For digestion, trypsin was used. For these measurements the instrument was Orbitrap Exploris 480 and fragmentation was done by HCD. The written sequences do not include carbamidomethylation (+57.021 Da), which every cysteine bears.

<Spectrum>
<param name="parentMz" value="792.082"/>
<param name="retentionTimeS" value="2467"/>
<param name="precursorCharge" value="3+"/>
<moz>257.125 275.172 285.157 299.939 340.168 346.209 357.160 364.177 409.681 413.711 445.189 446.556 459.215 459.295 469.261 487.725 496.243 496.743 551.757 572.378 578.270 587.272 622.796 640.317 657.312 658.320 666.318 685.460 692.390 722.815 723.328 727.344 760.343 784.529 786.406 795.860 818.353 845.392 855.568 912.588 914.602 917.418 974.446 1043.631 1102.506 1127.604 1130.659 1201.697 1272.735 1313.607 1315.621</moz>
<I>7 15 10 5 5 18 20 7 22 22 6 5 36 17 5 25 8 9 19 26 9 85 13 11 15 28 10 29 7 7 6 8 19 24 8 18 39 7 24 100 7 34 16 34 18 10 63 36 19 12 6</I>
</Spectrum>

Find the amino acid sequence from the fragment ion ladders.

Precursor m/z 792.082 at 3+ works out to 2373.224 Da neutral mass.

y series read C-terminus first; origin at water plus a proton (19.018):
y ion 275.172: +256.154 = possibly K + Q (order not shown)
y ion 346.209: +71.037 = A
y ion 459.295: +113.086 = L/I
y ion 572.378: +113.083 = L/I
y ion 685.460: +113.082 = L/I
y ion 784.529: +99.069 = V
y ion 855.568: +71.039 = A
y ion 912.588: +57.020 = G
y ion 1043.631: +131.043 = M
y ion 1130.659: +87.028 = S
y ion 1201.697: +71.038 = A
y ion 1272.735: +71.038 = A
The whole peptide (MH+) lies 1101.50 above the last y ion, matching a stretch that the mass alone does not identify

b series, read from the N-terminus, beginning at a proton (1.007):
b ion 357.160: +356.153 = a stretch that the mass alone does not identify
b ion 658.320: +301.160 = a stretch that the mass alone does not identify
b ion 818.353: +160.033 = C(+57.02)
b ion 917.418: +99.065 = V
b ion 974.446: +57.028 = G
b ion 1102.506: +128.060 = Q

So far the sequence reads [gap 356.153][gap 301.160]CVGQAASMGAVLLLA[gap 256.154], with masses in place of the unread parts. L is written for L/I.

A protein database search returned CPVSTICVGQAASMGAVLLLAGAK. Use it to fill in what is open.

C(+57.02)PV weighs 356.152, for the gap of 356.153.
STI weighs 301.164, for the gap of 301.160.
GAK weighs 256.154, for the gap of 256.154.
Whole peptide: calculated 2373.222 Da, measured 2373.224.

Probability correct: 85%
Other contenders: PCVSTICVGQAASMGAVLLLAGAK, 15%
Peak labels (top candidate):
y3 275.172
y4 346.209
y5 459.295
y6 572.378
y7 685.460
y8 784.529
y9 855.568
y10 912.588
y11 1043.631
y12 1130.659
y13 1201.697
y14 1272.735
b3 357.160
b6 658.320
b7 818.353
b8 917.418
b9 974.446
b10 1102.506
y15-17^2+ 692.390
b6-18 640.317
b13-18 1313.607
p-17^3+ 786.406
internal-GQA 257.125
internal-VGQ 285.157
internal-CVGQ 445.189